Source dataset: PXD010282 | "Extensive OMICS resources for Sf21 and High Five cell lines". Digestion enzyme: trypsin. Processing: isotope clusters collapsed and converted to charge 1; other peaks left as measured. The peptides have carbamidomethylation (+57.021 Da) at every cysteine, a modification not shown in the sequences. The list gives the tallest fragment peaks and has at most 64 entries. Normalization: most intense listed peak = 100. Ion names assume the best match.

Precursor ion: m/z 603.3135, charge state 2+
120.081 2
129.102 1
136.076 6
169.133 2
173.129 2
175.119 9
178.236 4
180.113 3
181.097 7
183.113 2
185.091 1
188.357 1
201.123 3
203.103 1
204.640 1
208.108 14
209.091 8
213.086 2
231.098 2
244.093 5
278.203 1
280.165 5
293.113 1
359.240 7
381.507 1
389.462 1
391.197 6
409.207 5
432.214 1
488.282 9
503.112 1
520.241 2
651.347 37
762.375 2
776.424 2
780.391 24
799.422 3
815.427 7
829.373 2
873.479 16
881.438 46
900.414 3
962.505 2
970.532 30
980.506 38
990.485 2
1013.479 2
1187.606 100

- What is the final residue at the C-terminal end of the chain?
  It is arginine (R).

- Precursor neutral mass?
  Mass (neutral) 1204.612 Da, computed as (m/z − 1.00728) × 2.

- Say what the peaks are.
  175.12 y(1) +R | 359.24 y(3) +AI | 488.28 y(4) +E | 651.35 y(5) +Y | 780.39 y(6) +E | 881.44 y(7) +T | 980.51 y(8) +V | 762.38 y(6)-H2O | 432.21 y(7)-H2O²⁺ | 208.11 b(2)-H2O | 209.09 b(2)-NH3 | 409.21 b(4)-NH3 | 829.37 b(7)-H2O | 900.41 b(8)-H2O | 173.13 internal-VT-CO | 183.11 internal-VT-H2O | 201.12 internal-VT | 203.10 internal-TE-CO | 213.09 internal-TE-H2O | 231.10 internal-TE | 293.11 internal-EY | 136.08 Y immonium

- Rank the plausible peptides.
  1. QPVTEYEAIR (confident, 99%)

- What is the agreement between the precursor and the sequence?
  A theoretical m/z of 603.3117 puts the error at +3.0 ppm.

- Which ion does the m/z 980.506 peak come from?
  The peak at m/z 980.506 is the ion y(8), which here means the last 8 residues (VTEYEAIR), charge 1+.

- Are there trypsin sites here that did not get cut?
  Zero.